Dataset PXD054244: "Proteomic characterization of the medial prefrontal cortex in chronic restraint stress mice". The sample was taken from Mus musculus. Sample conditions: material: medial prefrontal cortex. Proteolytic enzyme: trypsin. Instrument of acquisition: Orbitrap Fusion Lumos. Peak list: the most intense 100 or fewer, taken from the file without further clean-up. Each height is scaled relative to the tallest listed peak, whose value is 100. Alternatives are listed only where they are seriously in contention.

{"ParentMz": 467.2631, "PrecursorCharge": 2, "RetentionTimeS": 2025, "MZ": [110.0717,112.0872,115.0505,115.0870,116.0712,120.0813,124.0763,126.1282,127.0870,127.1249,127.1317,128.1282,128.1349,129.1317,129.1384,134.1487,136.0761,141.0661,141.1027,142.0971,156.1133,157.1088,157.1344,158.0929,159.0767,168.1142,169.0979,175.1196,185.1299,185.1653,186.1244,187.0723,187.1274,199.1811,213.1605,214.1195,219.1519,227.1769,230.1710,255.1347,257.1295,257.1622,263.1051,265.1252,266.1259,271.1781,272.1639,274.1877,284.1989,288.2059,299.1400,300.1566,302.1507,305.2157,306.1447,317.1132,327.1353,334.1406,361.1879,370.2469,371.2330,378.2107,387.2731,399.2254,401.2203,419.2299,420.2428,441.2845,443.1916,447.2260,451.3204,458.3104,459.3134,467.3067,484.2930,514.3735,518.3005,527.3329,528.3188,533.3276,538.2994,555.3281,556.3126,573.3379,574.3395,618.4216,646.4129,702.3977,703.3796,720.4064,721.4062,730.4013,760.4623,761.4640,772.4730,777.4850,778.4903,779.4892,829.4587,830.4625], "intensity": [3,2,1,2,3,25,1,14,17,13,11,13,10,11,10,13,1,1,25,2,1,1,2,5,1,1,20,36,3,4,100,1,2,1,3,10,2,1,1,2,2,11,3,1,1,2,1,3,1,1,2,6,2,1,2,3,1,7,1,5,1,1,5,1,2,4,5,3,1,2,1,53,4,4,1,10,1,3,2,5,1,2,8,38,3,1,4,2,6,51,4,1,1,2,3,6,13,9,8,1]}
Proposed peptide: NVFN(+0.98)ALVR [confident]
Elemental formula: C42H68N12O12 | Share of listed intensity explained: 58% | Backbone bonds with an ion: 6 of 7 | Source protein: Mitochondrial 2-oxoglutarate/malate carrier protein (Slc25a11, Q9CR62) | Precursor neutral mass: 932.512 Da | Order not fixed by the main ion series: N1-V2
Ions assigned: 175.1196: y_1+; 274.1877: y_2+; 387.2731: y_3+; 458.3104: y_4+; 573.3379: y_5+; 720.4064: y_6+; 214.1195: b_2+; 361.1879: b_3+; 157.1088: y_1-H2O+; 158.0929: y_1-NH3+; 257.1622: y_2-NH3+; 370.2469: y_3-NH3+; 441.2845: y_4-NH3+; 556.3126: y_5-NH3+; 703.3796: y_6-NH3+; 186.1244: a_2+; 157.1344: internal-AL-CO; 159.0767: internal-N(+0.98)A-CO; 185.1299: internal-AL; 185.1653: internal-LV-CO; 187.0723: internal-N(+0.98)A; 213.1605: internal-LV; 263.1051: internal-FN(+0.98); 284.1989: internal-ALV; 300.1566: internal-N(+0.98)AL; 334.1406: internal-FN(+0.98)A; 399.2254: internal-N(+0.98)ALV; 447.2260: internal-FN(+0.98)AL; 112.0872: imm R-NH3; 120.0813: imm F; 187.1274: a_2+ iso1; 459.3134: y_4+ iso1; 574.3395: y_5+ iso1; 721.4062: y_6+ iso1